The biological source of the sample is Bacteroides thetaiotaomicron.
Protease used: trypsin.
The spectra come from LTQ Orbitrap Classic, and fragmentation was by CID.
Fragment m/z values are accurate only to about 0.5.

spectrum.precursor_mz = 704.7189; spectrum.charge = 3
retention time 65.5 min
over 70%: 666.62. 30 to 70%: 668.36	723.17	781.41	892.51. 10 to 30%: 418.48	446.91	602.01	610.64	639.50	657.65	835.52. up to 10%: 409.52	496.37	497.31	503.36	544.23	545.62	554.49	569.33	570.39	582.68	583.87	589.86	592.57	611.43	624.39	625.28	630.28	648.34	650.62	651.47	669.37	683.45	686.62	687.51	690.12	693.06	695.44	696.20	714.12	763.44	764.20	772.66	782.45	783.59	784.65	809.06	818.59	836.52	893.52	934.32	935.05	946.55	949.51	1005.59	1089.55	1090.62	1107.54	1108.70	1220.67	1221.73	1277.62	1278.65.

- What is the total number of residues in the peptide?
  A total of 20 residues.

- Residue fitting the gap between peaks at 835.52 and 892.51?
  They sit 56.99 apart, and that matches glycine (G) (residue mass 57.02).

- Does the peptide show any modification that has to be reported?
  No modification to report.

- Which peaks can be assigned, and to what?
  835.52: y7, 418.48: y7^2, 892.51: y8, 446.91: y8^2, 503.36: y9^2, 666.62: y13^2, 723.17: y14^2, 772.66: y15^2, 569.33: b5, 668.36: b6, 781.41: b7, 1107.54: b11, 554.49: b11^2, 1220.67: b12, 610.64: b12^2, 1277.62: b13, 639.50: b13^2, 809.06: b16^2, 714.12: y14-H2O^2, 602.01: b12-H2O^2, 657.65: y13-H2O^2 or y13-NH3^2, 570.39: b5 iso1, 669.37: b6 iso1, 782.45: b7 iso1, 836.52: y7 iso1, 893.52: y8 iso1, 1108.70: b11 iso1, 1221.73: b12 iso1, 1278.65: b13 iso1

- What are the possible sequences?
  LLDQVVIPAGTLGPNQSYAR
Estimated probability: 99%

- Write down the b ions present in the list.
  b5, b6, b7, b11, b12, b13 and b16.

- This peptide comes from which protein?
  Lamin tail domain-containing protein (BatF92_30390, A0A0N7I9S4), residues 136 to 155.